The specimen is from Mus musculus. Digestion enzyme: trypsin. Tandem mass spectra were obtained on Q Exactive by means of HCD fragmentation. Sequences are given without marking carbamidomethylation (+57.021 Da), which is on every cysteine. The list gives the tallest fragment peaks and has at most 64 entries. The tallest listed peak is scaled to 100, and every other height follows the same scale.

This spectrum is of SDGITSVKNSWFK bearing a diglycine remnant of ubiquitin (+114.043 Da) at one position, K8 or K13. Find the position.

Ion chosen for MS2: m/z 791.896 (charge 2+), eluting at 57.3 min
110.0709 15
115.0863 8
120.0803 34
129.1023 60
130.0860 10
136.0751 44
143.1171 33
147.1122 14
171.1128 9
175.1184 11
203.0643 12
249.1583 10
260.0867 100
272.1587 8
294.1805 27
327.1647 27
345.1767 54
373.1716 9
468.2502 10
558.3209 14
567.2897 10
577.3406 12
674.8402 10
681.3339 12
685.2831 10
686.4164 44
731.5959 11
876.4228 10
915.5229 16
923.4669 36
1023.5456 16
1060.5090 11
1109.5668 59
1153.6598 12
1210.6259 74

The site is K8: SDGITSVK(+114.04)NSWFK. For y1 at 147.1122, y2 at 294.1805 and y4 at 567.2897, K8 gives a match and placement on K13 gives none.

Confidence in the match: 99%
Identified fragments: imm F 120.0803, y1-H2O 129.1023, y1-NH3 130.0860, GI-CO internal 143.1171, y1 147.1122, GI internal 171.1128, b2 203.0643, b3 260.0867, GIT internal 272.1587, y2 294.1805, a4 345.1767, b4 373.1716, y4 567.2897, y5 681.3339, y6 923.4669, y8 1109.5668, y9 1210.6259